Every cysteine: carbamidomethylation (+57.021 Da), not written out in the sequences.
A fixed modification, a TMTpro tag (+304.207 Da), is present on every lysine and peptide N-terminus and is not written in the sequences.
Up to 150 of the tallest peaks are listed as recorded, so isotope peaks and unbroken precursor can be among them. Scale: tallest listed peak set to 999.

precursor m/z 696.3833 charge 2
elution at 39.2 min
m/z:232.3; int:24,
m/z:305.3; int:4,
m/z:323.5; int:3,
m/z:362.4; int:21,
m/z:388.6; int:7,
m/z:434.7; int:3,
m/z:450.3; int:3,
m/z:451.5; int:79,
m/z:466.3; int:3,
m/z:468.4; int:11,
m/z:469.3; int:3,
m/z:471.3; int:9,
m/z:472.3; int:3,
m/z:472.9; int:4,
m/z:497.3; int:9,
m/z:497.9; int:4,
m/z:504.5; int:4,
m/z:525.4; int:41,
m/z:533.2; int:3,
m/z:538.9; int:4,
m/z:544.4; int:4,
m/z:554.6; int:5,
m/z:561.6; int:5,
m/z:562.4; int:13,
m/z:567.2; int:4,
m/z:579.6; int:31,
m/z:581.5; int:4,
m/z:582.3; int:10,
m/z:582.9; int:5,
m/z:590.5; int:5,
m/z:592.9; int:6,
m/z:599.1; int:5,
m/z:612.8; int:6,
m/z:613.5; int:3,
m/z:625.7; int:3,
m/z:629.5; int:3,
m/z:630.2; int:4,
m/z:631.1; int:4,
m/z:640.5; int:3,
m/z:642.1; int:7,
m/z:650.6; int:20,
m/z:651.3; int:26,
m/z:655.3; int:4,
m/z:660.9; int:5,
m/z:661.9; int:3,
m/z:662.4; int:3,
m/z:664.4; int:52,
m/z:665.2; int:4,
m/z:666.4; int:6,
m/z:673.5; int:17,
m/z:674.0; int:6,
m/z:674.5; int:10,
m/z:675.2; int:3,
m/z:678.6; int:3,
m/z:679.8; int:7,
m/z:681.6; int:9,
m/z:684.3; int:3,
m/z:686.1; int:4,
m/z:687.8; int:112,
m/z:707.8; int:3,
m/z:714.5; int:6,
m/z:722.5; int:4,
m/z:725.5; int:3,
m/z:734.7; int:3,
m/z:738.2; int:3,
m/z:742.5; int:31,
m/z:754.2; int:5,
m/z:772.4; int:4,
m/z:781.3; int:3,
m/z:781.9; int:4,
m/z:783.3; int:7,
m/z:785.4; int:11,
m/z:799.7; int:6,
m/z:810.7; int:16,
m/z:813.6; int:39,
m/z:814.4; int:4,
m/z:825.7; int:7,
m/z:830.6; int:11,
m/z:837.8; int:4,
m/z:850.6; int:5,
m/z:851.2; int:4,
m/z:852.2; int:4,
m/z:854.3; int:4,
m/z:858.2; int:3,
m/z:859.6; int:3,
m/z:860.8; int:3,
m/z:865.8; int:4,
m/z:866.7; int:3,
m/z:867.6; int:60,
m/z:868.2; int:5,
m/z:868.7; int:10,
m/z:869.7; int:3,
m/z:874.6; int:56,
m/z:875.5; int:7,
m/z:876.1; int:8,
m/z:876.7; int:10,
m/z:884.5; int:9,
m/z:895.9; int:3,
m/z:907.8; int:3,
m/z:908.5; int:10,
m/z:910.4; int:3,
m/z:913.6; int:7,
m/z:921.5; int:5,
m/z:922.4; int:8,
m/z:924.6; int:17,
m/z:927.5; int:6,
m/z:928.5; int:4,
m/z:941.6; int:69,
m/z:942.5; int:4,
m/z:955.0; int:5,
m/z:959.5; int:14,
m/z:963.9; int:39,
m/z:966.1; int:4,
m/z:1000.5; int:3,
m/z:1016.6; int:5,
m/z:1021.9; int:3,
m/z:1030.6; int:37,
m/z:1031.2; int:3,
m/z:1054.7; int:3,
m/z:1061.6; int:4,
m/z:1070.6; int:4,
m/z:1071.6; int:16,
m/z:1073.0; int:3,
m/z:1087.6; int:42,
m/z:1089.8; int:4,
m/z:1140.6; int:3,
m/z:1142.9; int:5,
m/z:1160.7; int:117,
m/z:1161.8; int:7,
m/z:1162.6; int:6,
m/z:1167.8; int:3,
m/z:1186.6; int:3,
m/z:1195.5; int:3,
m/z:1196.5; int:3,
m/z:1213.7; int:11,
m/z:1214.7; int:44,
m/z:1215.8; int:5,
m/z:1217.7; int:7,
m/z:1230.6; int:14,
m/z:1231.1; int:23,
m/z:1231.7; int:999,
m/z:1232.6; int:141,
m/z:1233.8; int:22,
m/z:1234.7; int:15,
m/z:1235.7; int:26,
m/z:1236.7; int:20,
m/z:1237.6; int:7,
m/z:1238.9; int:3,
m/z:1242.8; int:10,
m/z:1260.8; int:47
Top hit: GYGCAQK
Confidence: 99%
Chemical formula: C48[13C]14H100N12[15N]4O17S; Theoretical neutral mass: 1390.7524 Da; Precursor mass error: -0.3 ppm; Backbone bonds with an ion: 5 of 6; Precursor neutral mass: 1390.752 Da; Order not shown by the fragments: G3-C4
Fragment annotation:
362.4: b1
451.5: y1
525.4: b2
579.6: y2
687.8: p-H2O++
742.5: b4
813.6: b5
814.4: b5 iso1
867.6: y5
941.6: b6
942.5: b6 iso1
1030.6: y6

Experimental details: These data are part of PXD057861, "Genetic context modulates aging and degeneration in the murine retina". Sample species: Mus musculus. Proteins were cut into peptides with trypsin. Fragmentation: CID; instrument: Orbitrap Eclipse. Expect fragment mass errors of up to 0.5 m/z.